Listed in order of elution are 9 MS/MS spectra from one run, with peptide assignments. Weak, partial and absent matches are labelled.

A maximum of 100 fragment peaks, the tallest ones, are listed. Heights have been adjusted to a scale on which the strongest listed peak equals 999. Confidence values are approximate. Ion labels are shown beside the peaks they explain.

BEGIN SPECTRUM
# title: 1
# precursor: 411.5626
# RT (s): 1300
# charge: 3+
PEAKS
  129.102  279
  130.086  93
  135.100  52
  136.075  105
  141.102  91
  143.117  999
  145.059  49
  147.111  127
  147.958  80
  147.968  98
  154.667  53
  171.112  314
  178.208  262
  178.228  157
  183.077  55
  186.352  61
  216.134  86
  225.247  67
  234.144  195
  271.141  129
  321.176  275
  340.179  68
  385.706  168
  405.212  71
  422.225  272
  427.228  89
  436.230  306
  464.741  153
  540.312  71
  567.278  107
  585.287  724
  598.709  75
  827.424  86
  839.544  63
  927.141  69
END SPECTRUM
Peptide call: not identified
Neutral mass: 1231.666 Da

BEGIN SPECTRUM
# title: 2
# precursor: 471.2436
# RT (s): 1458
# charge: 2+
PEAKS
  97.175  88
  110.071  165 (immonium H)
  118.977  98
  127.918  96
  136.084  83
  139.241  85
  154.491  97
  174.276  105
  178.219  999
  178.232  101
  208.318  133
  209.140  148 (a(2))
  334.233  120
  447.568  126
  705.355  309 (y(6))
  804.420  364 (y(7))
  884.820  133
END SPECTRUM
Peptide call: HVDSLSQR (0.75); or another sequence or form (0.25)
Neutral mass: 940.473 Da

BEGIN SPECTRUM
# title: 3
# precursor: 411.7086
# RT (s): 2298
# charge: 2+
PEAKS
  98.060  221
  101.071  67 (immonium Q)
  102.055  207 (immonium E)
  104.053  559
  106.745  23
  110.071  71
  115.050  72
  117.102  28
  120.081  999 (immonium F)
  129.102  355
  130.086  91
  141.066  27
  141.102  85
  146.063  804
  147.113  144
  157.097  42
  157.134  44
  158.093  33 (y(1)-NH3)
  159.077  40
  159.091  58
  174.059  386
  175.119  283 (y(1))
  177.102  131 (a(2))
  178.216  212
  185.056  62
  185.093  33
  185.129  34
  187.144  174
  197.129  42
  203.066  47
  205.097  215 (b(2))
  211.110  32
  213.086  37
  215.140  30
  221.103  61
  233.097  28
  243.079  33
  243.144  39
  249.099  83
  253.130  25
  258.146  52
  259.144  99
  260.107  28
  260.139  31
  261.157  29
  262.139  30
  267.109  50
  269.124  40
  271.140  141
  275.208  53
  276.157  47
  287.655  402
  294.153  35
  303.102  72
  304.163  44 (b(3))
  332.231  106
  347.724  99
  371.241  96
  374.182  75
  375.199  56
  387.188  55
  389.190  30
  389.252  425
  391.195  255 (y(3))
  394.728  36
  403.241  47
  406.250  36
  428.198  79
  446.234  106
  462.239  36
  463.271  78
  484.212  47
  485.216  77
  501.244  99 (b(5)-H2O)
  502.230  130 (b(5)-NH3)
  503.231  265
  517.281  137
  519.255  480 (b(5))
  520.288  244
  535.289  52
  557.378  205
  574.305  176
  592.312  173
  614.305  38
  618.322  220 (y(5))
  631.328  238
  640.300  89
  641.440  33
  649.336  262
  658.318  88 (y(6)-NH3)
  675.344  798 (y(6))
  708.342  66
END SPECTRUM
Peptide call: FGVQSER (0.75); or FGVQTDR (0.15)
More than one sequence is compatible with the scan.
Neutral mass: 821.403 Da

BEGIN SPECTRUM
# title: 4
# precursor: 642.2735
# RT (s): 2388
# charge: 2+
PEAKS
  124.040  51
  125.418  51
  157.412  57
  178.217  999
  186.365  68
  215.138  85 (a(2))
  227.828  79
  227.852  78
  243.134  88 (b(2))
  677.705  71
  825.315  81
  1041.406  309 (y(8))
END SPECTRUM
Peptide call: LESENDEYER (0.60); or another sequence or form (0.40)
Neutral mass: 1282.532 Da

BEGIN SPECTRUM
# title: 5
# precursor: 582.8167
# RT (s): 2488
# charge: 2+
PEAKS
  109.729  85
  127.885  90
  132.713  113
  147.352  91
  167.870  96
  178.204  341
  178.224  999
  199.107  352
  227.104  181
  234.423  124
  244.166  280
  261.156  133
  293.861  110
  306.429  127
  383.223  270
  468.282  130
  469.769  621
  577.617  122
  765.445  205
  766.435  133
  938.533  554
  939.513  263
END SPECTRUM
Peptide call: unidentified
Neutral mass: 1163.619 Da

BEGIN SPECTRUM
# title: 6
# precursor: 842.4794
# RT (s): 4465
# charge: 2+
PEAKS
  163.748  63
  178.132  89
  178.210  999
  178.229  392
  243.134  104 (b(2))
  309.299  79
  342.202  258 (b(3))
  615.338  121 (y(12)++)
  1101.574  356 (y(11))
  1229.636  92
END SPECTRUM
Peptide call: IEVIKPGDLGVDLTSK (0.90)
Mods: none | Formula: C75H130N18O25 | Monoisotopic mass: 1682.9455 Da | Neutral mass: 1682.944 Da | Order not fixed by the main ion series: I1-E2, P6-K16

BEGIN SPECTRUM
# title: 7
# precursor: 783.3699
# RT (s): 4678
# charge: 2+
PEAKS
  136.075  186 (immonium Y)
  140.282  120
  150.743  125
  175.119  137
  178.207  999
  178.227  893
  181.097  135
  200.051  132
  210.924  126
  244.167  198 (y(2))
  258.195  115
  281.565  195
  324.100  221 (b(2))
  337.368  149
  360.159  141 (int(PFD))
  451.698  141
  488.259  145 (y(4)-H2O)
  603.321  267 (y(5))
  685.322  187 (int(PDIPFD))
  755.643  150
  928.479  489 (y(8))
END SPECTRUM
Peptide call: YC(cam)NSLPDIPFDPK (0.85); or another sequence or form (0.15)
Mods: carbamidomethylation on C2 | Formula: C71H104N16O22S | Monoisotopic mass: 1564.7232 Da | Neutral mass: 1564.725 Da | Order not fixed by the main ion series: Y1-C2, N3-L5, P6-I8, P9-D11, P12-K13

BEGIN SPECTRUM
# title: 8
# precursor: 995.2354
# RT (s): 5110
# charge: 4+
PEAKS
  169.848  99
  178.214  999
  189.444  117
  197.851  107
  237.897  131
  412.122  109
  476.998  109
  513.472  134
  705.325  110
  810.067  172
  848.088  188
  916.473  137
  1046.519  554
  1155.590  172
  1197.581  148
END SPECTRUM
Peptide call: unidentified
Neutral mass: 3976.912 Da

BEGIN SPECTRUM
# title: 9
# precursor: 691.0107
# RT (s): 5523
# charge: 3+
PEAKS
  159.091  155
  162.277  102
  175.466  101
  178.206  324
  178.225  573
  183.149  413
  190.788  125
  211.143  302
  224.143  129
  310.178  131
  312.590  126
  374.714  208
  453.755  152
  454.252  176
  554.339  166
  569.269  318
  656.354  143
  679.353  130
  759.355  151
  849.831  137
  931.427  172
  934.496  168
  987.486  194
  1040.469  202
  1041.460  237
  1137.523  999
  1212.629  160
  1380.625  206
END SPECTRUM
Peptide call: unidentified
Neutral mass: 2070.010 Da

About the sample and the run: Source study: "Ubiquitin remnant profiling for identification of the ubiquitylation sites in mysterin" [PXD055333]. The sample under study is from Homo sapiens. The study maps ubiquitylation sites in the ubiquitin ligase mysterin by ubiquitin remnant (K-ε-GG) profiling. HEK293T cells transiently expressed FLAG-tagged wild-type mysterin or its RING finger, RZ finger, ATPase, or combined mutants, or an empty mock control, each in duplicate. Experimental condition: strain: HEK293T; material: cells; genotype: mysterin RING finger and ATPase mutant (H4014N/K2426A/K2775A) overexpression; extract: K-ε-GG ubiquitin remnant peptide enrichment. The protein sample was treated with trypsin for digestion. Run on Orbitrap Fusion Lumos, fragmented with HCD.